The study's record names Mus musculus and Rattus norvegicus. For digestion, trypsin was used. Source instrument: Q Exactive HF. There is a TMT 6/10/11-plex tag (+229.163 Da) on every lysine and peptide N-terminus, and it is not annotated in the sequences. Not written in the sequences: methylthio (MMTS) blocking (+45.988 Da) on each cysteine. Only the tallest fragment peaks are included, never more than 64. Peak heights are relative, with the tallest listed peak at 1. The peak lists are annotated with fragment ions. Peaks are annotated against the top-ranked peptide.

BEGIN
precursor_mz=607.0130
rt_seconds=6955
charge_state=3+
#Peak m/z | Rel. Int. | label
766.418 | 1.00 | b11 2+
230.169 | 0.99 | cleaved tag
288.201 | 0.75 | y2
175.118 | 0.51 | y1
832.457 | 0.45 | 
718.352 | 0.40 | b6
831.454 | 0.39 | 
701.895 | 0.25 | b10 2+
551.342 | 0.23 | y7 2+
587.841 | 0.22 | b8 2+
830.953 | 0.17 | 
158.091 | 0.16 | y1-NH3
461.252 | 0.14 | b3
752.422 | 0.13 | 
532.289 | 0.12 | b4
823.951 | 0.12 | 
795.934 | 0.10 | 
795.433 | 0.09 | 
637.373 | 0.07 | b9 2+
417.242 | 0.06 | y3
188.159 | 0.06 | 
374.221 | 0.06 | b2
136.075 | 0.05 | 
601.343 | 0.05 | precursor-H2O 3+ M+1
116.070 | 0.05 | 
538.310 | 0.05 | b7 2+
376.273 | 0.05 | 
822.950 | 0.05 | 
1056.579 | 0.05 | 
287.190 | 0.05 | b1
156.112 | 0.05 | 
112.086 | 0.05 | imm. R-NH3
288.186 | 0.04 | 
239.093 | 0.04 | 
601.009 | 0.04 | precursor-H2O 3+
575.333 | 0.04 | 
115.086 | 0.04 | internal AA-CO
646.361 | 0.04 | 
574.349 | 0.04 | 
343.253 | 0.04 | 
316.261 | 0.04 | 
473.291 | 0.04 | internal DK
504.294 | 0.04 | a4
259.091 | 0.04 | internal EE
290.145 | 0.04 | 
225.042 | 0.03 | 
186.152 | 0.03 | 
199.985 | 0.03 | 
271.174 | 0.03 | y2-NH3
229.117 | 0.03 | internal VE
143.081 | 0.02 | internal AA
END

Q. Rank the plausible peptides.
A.
1) GSSAADKVVEEIR (99%)

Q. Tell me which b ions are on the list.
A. b1, b2, b3, b4, b6, b7, b8, b9, b10 and b11.

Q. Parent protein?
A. Peroxisomal multifunctional enzyme type 2 (Hsd17b4, P97852, Rattus norvegicus), residues 51 to 63.